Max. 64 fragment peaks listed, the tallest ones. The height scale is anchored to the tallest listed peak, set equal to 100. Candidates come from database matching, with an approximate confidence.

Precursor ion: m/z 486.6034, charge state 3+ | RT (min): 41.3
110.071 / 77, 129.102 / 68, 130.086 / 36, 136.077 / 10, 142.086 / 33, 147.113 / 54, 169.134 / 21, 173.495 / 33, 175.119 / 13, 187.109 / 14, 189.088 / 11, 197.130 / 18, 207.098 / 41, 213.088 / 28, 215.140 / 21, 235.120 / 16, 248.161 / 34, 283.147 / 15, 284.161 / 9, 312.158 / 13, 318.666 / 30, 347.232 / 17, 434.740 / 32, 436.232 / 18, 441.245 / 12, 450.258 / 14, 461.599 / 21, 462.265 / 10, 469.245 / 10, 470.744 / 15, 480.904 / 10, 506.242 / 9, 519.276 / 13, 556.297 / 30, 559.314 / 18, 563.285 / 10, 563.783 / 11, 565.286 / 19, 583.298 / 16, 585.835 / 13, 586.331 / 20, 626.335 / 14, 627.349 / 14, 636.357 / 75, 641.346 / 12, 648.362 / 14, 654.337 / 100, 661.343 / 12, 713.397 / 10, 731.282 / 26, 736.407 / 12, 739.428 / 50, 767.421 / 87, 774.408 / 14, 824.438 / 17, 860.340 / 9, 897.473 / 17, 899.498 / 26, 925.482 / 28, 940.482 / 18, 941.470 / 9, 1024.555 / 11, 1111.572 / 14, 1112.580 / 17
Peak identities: y1+ (147.113), y2+ (248.161), y3+ (347.232), y4+ (462.265), y5+ (559.314), y11++ (585.835), y12++ (636.357), b8+ (899.498), b8++ (450.258), b10+ (1111.572), b10++ (556.297), y1-H2O+ (129.102), y1-NH3+ (130.086), y9-H2O+ (897.473), y12-H2O++ (627.349), b8-H2O++ (441.245), int(PDV) (312.158), b10+ M+1 (1112.580)
Top candidate: K[+58.0055]TVRPTSAPDVTK
Est. probability: 75%

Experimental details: The specimen is from Homo sapiens. Conditions of this sample: material: immortalized podocytes, streptavidin pulldown; treatment: BioID bait Rac1; genotype: wild type. Protease: trypsin. Instrument for these spectra: Orbitrap Fusion.